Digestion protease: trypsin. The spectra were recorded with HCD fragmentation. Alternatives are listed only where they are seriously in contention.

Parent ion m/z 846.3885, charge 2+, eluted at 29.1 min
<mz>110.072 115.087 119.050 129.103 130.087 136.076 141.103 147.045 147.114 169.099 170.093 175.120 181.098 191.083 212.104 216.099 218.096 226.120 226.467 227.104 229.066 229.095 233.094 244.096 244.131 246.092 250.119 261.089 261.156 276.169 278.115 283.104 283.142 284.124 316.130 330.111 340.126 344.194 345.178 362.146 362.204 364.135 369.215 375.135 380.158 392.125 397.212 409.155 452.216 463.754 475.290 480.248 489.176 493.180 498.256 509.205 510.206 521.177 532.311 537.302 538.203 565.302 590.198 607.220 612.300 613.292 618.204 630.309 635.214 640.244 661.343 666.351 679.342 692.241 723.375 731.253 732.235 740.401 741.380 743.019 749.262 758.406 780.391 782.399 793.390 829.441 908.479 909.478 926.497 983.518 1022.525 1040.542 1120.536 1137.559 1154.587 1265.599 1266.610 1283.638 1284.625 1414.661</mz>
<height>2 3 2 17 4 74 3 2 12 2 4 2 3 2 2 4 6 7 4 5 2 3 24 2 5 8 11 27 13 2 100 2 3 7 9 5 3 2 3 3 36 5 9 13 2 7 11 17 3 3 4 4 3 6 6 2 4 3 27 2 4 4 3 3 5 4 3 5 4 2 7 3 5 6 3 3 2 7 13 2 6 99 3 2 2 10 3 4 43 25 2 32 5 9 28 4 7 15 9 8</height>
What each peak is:
- b2, 278.12
- y7, 758.41
- imm(Y), 136.08
- y9, 926.50
- y3, 362.20
- y11, 1040.54
- y12, 1154.59
- y5, 532.31
- b2-NH3, 261.09
- y10, 983.52
- y1-H2O, 129.10
- b3, 409.16
- y13, 1283.64
- y2, 261.16
- internal-NME, 375.14
- y7-NH3, 741.38
- y1, 147.11
- internal-PEGI, 397.21
- a2, 250.12
- y8, 829.44
- y12-NH3, 1137.56
- y14, 1414.66
- internal-NM, 246.09
- y13-NH3, 1266.61
- y7-H2O, 740.40
- internal-PEG, 284.12
- b3-NH3, 392.13
- internal-GPA, 226.12
- b7-NH3, 749.26
- b6-NH3, 692.24
- internal-PEGIT, 498.26
- internal-NM-CO, 218.10
- y2-NH3, 244.13
- internal-PE, 227.10
- internal-PEGITN, 612.30
- internal-PAPEGI, 565.30
- y4, 475.29
- y9-NH3, 909.48
- b4, 538.20
- b5-NH3, 635.21
- y1-NH3, 130.09
- internal-TN, 216.10
- a4, 510.21
- y3-NH3, 345.18
- b4-NH3, 521.18
- internal-NGG, 229.10
- y9^2, 463.75
- internal-PAPEG, 452.22
- internal-NMEN, 489.18
- internal-GGPA, 283.14
- y9-H2O, 908.48
- internal-PA-CO, 141.10
- y3-H2O, 344.19
- y11-H2O, 1022.53
- internal-PA, 169.10
- internal-GGP, 212.10
Peptide: YNMENGGPAPEGITNK
Probability: 0.99
Other contenders: -
Elemental formula: C71H110N20O26S
Error: +0.2 ppm
Explained intensity: 82%
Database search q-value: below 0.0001
Measured neutral mass: 1690.762 Da
Residues the ladder does not order: Y1-N2, P10-E11